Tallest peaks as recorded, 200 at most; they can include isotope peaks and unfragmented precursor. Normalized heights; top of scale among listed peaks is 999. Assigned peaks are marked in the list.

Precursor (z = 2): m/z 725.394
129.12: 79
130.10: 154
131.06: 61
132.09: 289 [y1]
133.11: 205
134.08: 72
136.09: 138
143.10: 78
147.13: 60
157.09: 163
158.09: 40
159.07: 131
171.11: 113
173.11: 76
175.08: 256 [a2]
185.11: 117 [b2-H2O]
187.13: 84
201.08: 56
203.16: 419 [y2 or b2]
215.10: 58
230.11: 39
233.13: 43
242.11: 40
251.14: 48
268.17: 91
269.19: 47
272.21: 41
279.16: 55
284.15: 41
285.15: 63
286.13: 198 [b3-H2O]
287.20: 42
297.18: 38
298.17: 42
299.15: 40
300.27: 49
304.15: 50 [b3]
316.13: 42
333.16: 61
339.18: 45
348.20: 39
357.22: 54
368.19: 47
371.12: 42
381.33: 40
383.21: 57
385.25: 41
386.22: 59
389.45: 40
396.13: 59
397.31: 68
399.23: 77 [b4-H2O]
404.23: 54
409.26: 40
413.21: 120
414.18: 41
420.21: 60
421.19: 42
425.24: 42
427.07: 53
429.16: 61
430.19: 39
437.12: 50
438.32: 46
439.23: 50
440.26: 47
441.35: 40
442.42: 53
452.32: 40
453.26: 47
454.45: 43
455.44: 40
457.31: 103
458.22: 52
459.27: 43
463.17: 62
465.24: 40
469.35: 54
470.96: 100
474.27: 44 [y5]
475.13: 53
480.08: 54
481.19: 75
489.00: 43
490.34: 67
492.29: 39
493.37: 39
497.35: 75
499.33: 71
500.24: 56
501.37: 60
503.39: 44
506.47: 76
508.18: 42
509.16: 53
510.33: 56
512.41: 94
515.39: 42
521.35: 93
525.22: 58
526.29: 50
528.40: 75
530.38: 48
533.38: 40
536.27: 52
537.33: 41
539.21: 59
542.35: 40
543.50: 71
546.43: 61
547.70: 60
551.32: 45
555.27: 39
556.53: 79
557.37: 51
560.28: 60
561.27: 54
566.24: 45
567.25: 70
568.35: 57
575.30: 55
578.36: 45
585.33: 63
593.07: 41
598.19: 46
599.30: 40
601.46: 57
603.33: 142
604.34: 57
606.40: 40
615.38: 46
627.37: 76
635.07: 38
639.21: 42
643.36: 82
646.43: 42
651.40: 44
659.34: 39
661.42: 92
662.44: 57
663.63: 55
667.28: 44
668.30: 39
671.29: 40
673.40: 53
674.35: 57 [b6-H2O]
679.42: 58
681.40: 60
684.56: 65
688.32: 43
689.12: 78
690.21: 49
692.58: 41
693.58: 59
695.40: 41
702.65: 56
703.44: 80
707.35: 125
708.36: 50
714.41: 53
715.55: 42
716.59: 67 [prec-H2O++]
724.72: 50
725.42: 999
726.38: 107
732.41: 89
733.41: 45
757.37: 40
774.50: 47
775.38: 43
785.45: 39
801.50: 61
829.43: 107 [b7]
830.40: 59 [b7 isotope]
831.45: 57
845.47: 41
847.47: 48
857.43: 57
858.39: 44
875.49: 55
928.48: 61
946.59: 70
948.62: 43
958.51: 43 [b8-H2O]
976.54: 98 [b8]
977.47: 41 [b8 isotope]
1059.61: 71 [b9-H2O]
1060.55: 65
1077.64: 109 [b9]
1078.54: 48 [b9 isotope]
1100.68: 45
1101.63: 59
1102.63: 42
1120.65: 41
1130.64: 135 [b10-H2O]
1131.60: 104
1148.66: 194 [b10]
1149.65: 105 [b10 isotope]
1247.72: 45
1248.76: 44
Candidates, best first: {"TTTLFQHFTAVAL": "98%"}
Monoisotopic mass: 1448.7664 Da; Intensity explained: 18%; Bonds covered: 6 of 12; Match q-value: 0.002; Source protein: Protoheme IX farnesyltransferase, mitochondrial (Tb05.30H13.320, Q57VD2); Protein's organism: Trypanosoma brucei

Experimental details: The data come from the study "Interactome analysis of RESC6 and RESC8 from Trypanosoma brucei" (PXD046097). Organism of origin: Trypanosoma brucei. Proteolysis: trypsin. Instrument = Orbitrap Fusion Lumos; fragmentation = HCD. Fragments were measured at unit resolution, so match them within 0.5 m/z.